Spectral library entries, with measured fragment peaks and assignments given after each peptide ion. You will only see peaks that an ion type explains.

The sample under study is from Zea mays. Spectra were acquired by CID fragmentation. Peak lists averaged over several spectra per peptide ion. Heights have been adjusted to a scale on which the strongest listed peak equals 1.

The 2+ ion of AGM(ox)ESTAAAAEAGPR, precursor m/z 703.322
BEGIN PEAKS
276.093;0.15 <b3+>
329.186;0.15 <y3+>
400.219;0.40 <y4+>
405.133;0.19 <b4+>
492.173;0.30 <b5+>
529.267;0.51 <y5+>
600.299;0.44 <y6+>
664.245;0.21 <b7+>
671.320;0.99 <y7+>
694.313;0.14 <parent-H2O++>
717.285;0.18 <b8-H2O+>
735.297;0.19 <b8+>
742.320;0.13 <b9-CH4SO+>
742.375;1.00 <y8+>
806.314;0.11 <b9+>
813.408;0.88 <y9+>
914.459;0.47 <y10+>
1001.490;0.66 <y11+>
1130.531;0.28 <y12+>
END PEAKS
Probability: 99%

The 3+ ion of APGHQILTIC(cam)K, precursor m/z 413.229
BEGIN PEAKS
307.139;0.48 <y2+>
323.146;0.22 <int. GHQ>
420.189;0.74 <int. PGHQ>
420.222;0.42 <y3+>
436.224;0.16 <int. GHQI>
491.234;0.34 <b5+>
492.284;0.13 <int. HQIL>
506.783;0.20 <y8++>
521.269;0.73 <y4+>
533.273;0.29 <int. PGHQI>
576.317;0.14 <a6+>
583.810;0.15 <y10++>
604.307;0.30 <b6+>
616.336;0.64 <y5-H2O+>
634.346;1.00 <y5+>
747.427;0.41 <y6+>
875.489;0.21 <y7+>
1069.570;0.18 <y9+>
END PEAKS
Probability: 99%

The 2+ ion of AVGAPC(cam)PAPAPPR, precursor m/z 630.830
BEGIN PEAKS
228.131;0.13 <b3+>
271.170;0.08 <a4+>
299.165;0.08 <b4+>
352.190;0.04 <y3-NH3+>
369.216;0.10 <y3+>
433.214;0.04 <y8++>
440.254;0.03 <y4+>
481.739;0.44 <y9++>
517.258;0.06 <y10++>
537.305;0.30 <y5+>
545.768;0.03 <y11++>
556.248;0.06 <b6+>
595.301;0.03 <y12++>
608.346;0.06 <y6+>
705.394;0.83 <y7+>
724.333;0.07 <b8+>
865.422;0.14 <y8+>
892.421;0.05 <b10+>
945.446;0.03 <y9-NH3+>
962.475;1.00 <y9+>
1033.511;0.03 <y10+>
1090.532;0.21 <y11+>
END PEAKS
Probability: 99%